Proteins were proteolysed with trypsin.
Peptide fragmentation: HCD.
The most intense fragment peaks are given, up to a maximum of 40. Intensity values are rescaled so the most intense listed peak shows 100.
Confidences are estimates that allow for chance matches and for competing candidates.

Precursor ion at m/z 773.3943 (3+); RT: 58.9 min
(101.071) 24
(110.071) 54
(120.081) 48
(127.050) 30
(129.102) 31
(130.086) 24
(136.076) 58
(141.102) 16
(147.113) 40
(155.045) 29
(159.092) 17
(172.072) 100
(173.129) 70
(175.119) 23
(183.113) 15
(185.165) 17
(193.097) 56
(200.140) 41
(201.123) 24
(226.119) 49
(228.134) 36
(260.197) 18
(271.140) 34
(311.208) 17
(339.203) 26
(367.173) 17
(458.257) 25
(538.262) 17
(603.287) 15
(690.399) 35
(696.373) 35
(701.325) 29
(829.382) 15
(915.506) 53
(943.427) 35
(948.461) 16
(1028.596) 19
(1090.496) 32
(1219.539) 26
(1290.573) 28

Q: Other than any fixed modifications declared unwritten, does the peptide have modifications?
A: No, none.

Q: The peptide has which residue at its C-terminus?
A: Arginine (R)

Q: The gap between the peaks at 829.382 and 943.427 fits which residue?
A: The step is 114.045; asparagine (N) has residue mass 114.043 and matches it.

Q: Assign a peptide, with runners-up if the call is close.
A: TQHPLLPGAIAEFNQYEFSR
Confidence: 0.99

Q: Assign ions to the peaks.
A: 136.076 -> Y immonium, 110.071 -> H immonium, 915.506 -> b9, 226.119 -> int(PGA), 120.081 -> F immonium, 943.427 -> y7, 690.399 -> b6, 1090.496 -> y8, 701.325 -> y5, 1290.573 -> y10, 339.203 -> int(LPGA), 1219.539 -> y9, 458.257 -> b9²⁺, 101.071 -> Q immonium, 175.119 -> y1, 1028.596 -> b10, 538.262 -> y4, 367.173 -> b3, 829.382 -> y6

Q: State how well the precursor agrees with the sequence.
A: That is an error of +5.1 ppm, since the calculated m/z is 773.3903.

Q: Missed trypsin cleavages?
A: The peptide contains none.

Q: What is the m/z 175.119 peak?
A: The ion y1 gives the peak at m/z 175.119; it corresponds to the last residue (R), charge 1+.